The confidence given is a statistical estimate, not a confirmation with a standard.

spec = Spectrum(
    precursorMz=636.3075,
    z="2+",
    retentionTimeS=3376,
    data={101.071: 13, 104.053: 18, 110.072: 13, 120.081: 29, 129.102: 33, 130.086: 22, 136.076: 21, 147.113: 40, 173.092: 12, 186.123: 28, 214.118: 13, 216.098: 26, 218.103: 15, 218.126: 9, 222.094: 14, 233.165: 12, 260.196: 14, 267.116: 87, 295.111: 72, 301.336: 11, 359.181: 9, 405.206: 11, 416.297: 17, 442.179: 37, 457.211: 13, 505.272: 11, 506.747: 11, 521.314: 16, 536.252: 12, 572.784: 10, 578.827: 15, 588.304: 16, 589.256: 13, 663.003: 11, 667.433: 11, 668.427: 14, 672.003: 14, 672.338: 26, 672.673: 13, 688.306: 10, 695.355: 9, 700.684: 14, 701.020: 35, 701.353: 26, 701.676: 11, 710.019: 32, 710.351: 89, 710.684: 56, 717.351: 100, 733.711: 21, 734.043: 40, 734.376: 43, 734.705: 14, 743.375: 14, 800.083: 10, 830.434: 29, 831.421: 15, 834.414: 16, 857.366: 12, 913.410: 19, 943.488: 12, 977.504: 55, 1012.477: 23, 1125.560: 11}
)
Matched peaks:
mz,ion
147.113,y1
505.272,y4
717.351,y6
359.181,y6++
830.434,y7
977.504,y8
295.111,b2
442.179,b3
129.102,y1-H2O
130.086,y1-NH3
267.116,a2
104.053,imm. M
120.081,imm. F
136.076,imm. Y
Best hit: MYFLPDRSDK 99%
PTMs: none | Monoisotopic mass: 1270.6016 Da | Error: -0.9 ppm | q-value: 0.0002 | Protein match: Regulating synaptic membrane exocytosis protein 1 (Rims1, Q99NE5) | Species: Mus musculus | Residues whose order the peaks leave open: M1-Y2, P5-D6, R7-D9

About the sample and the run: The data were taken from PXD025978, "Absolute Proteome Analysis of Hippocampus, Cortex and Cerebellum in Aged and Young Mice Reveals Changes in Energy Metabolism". The sample comes from Mus musculus. Brain regions lysed in SDS; MED FASP digestion with LysC then trypsin without cysteine alkylation; LC-MS/MS on Q Exactive HF; MaxQuant analysis with total protein approach quantification. The proteins underwent trypsin digestion. For these measurements the instrument was Q Exactive HF and fragmentation was done by HCD.